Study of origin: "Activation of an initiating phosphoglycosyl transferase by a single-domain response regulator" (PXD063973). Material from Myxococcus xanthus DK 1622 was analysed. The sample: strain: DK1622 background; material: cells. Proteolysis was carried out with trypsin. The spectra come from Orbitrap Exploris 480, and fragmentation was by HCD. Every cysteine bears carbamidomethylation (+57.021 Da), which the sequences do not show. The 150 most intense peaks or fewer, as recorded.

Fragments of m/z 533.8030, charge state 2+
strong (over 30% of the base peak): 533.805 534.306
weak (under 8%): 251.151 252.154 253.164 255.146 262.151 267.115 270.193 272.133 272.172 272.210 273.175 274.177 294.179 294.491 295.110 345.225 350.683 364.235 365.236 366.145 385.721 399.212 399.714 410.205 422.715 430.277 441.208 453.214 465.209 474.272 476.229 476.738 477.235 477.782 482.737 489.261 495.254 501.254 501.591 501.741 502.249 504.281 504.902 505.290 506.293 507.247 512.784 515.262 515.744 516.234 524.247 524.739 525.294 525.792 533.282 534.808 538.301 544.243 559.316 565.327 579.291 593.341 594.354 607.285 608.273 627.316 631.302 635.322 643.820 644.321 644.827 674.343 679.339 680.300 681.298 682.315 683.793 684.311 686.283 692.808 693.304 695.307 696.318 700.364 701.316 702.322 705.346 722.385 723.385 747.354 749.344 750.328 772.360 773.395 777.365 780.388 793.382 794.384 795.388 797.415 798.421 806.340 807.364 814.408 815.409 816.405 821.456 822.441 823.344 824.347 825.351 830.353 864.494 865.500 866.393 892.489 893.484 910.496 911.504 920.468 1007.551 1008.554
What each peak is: 345.23 y3, 474.27 y4, 700.36 y6, 350.68 y6++, 797.42 y7, 399.21 y7++, 910.50 y8, 270.19 b2, 593.34 b5, 722.39 b6, 821.46 b7, 892.49 b8, 780.39 y7-NH3, 253.16 b2-NH3, 864.49 a8, 525.29 p-NH3++, 533.81 p++, 399.71 y7++ isotope, 525.79 p-NH3++ isotope, 534.31 p++ isotope, 534.81 p++ 2nd isotope, 723.39 b6 isotope, 798.42 y7 isotope, 865.50 a8 isotope, 911.50 y8 isotope
Interpretation: RLPPEEVAR - 0.99
Molecular formula: C46H79N15O14
Theoretical neutral mass: 1065.5931 Da
Intensity explained: 75%
Cleavages seen: 7 of 8